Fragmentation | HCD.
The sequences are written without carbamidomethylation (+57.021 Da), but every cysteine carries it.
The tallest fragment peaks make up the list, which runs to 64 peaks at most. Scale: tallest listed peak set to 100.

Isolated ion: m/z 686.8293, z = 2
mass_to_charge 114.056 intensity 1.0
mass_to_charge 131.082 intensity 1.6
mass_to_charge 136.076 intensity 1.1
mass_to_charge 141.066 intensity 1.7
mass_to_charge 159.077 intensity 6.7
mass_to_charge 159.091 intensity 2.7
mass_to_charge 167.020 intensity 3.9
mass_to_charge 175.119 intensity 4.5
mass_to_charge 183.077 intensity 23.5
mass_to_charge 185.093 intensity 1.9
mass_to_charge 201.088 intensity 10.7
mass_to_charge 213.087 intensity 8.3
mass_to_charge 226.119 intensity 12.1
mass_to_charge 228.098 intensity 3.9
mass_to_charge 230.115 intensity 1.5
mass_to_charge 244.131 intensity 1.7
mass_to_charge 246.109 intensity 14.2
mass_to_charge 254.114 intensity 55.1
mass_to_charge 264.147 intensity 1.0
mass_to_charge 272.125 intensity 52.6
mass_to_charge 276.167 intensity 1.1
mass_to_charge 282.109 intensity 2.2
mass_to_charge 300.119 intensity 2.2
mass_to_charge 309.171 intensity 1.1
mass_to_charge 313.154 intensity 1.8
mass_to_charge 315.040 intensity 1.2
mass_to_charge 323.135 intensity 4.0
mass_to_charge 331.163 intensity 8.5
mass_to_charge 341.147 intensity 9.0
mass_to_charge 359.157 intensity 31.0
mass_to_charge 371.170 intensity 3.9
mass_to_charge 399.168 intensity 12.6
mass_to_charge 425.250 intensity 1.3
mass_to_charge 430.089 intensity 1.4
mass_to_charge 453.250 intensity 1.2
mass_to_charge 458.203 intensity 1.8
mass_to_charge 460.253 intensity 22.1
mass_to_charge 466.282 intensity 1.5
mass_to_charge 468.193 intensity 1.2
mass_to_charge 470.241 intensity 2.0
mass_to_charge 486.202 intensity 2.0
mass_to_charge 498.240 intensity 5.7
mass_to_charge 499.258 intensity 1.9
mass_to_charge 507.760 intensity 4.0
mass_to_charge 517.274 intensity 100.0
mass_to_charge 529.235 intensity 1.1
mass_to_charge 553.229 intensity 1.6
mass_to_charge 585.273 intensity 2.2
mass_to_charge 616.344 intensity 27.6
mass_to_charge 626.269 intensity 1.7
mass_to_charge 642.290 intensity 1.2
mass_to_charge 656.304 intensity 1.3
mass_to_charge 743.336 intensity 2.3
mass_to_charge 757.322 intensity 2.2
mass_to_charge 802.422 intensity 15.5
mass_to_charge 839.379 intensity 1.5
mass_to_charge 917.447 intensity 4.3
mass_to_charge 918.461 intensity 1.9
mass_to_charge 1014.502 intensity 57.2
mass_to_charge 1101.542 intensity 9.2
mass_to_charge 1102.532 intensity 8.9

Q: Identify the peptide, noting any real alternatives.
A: [Acetyl]-ASASPDWVGPSTR
Certainty: 99%
Other candidates: nothing close

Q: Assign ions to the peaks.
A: y1+ = 175.119, y2+ = 276.167, y4+ = 460.253, y5+ = 517.274, y6+ = 616.344, y7+ = 802.422, y8+ = 917.447, y9+ = 1014.502, y9++ = 507.760, y10+ = 1101.542, b1+ = 114.056, b2+ = 201.088, b3+ = 272.125, b4+ = 359.157, b7+ = 757.322, b2-H2O+ = 183.077, b3-H2O+ = 254.114, b4-H2O+ = 341.147, b6-H2O+ = 553.229, a3+ = 244.131, a4+ = 331.163, SA-CO internal = 131.082, SA-H2O internal = 141.066, SA internal = 159.077, SP internal = 185.093, PD internal = 213.087, SAS-H2O internal = 228.098, SAS internal = 246.109, SPD-H2O internal = 282.109, SPD internal = 300.119, PDW internal = 399.168, DWVG internal = 458.203, SPDW internal = 486.202, W immonium = 159.091

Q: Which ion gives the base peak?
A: m/z 517.274 is due to y5+, that is, the last 5 residues (GPSTR), charge 1+.